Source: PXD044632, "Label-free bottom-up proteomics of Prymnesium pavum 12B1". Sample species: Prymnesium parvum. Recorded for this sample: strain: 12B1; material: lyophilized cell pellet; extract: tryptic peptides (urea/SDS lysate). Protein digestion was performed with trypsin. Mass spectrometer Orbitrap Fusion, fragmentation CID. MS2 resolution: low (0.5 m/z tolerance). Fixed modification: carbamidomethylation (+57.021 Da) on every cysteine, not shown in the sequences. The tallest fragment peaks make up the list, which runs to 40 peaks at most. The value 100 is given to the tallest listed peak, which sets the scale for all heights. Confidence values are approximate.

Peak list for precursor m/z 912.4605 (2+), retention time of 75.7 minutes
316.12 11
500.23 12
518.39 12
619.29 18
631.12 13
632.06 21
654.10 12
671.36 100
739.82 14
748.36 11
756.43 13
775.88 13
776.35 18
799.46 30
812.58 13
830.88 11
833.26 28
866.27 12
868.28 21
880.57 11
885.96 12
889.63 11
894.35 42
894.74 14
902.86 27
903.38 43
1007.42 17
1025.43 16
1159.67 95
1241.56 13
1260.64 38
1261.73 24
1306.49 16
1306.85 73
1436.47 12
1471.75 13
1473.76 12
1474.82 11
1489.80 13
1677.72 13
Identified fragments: b5-18 at 500.23; b5 at 518.39; y12(2+) at 654.10; y6 at 671.36; y14(2+) at 776.35; y7 at 799.46; y15(2+) at 833.26; p-18(2+) at 903.38; b10-18 at 1007.42; b10 at 1025.43; y11 at 1159.67; y12 at 1306.85; b14 at 1436.47; b16 at 1677.72
Rank 1: ASDMLFGSSEKPSVQLK (confident, 99%)
PTMs: none
Elemental formula: C79H130N20O27S
Calculated monoisotopic mass: 1822.9135 Da
Precursor error: -3.9 ppm
Backbone bonds with an ion: 8 of 16
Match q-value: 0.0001
From protein: Uncharacterized protein (AB1Y20_018840, A0AB34JQK4)